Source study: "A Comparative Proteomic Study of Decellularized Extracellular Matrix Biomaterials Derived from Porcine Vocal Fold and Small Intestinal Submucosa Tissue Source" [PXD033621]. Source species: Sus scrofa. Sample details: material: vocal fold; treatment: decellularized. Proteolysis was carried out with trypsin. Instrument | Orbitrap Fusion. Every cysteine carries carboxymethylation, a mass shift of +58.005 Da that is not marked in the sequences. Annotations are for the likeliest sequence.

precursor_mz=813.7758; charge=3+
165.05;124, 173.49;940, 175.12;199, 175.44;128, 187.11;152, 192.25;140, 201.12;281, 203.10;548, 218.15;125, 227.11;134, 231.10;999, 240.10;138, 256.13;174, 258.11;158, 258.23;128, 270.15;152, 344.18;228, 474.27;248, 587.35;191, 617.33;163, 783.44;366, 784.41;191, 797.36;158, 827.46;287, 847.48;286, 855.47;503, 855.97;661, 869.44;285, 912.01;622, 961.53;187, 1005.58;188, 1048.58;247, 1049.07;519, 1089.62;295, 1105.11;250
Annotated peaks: 474.27 (y(4)); 587.35 (y(5) +L); 1089.62 (y(9)); 783.44 (y(13)++); 855.47 (y(15)++ +GS); 912.01 (y(16)++ +L); 961.53 (y(17)++ +V); 1048.58 (y(19)++ +SS); 1105.11 (y(20)++ +L); 231.10 (b(2) +TE); 344.18 (b(3) +L); 203.10 (a(2)); 187.11 (internal-SV); 201.12 (internal-LS); 855.97 (y(15)++ iso1); 1049.07 (y(19)++ iso1)
Sequence: TELSSVLGSPEHLELFLLAQQK [fairly confident, 90%]
Modified residues: none
Monoisotopic mass: 2438.3057 Da
Explained intensity: 61%
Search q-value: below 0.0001
Order not fixed by the main ion series: T1-E2, G8-S9, P10-L13, E14-L17, A19-K22